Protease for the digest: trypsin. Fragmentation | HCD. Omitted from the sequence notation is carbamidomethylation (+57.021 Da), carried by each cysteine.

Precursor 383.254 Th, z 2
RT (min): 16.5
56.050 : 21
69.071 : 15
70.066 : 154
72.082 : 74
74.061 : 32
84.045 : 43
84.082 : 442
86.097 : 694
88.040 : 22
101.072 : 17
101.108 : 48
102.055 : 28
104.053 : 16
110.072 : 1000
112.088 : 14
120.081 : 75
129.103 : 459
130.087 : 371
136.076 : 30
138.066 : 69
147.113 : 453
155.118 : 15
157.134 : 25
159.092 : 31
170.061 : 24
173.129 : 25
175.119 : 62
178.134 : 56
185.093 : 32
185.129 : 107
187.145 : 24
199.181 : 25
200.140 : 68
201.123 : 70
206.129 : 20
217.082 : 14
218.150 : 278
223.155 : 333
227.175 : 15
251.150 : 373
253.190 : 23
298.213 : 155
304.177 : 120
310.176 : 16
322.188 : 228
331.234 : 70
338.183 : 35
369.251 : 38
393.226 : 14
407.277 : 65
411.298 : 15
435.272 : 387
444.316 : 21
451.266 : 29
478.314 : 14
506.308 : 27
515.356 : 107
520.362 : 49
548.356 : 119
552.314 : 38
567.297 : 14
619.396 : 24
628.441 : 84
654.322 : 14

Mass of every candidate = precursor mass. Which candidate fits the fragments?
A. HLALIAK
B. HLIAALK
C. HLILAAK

HLALIAK, labeled A.

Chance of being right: 0.99
Peak assignments:
110.07,imm. H
86.10,imm. L/I
129.10,y1-H2O
147.11,y1
84.08,imm. K-NH3
435.27,b4
251.15,b2
130.09,y1-NH3
223.16,a2
218.15,y2
322.19,b3
298.21,internal LAL
304.18,b3-H2O
548.36,b5
185.13,internal LA
515.36,y5
628.44,y6
331.23,y3
201.12,y2-NH3
200.14,y2-H2O
407.28,a4
520.36,a5
101.11,imm. K
369.25,internal ALIA
199.18,internal LI-CO
157.13,internal LA-CO
619.40,b6
444.32,y4
227.18,internal LI
411.30,internal LALI